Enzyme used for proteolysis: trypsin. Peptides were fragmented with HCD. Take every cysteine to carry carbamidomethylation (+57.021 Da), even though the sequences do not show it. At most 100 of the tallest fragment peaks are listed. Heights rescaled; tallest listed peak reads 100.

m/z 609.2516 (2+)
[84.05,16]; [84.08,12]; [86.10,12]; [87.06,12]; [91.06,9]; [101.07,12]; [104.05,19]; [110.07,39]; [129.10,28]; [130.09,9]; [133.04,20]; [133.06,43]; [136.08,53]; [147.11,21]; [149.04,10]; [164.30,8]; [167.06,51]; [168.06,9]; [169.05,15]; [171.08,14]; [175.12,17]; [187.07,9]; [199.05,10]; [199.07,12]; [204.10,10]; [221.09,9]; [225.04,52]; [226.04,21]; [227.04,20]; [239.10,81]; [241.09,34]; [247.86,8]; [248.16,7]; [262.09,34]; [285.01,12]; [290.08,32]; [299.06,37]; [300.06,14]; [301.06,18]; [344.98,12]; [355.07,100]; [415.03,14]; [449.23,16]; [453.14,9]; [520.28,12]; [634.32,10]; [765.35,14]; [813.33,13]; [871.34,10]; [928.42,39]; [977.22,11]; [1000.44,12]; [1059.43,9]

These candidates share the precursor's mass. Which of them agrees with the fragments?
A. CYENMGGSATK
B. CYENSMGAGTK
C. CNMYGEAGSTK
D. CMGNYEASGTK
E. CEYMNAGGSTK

Option: E; peptide: CEYMNAGGSTK.

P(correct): 99%
Interpreted peaks: 147.11 y1; 248.16 y2; 449.23 y5; 520.28 y6; 634.32 y7; 765.35 y8; 928.42 y9; 290.08 b2; 453.14 b3; 129.10 y1-H2O; 130.09 y1-NH3; 133.04 a1; 262.09 a2; 84.05 immonium E-H2O; 84.08 immonium K-NH3; 87.06 immonium N; 104.05 immonium M; 136.08 immonium Y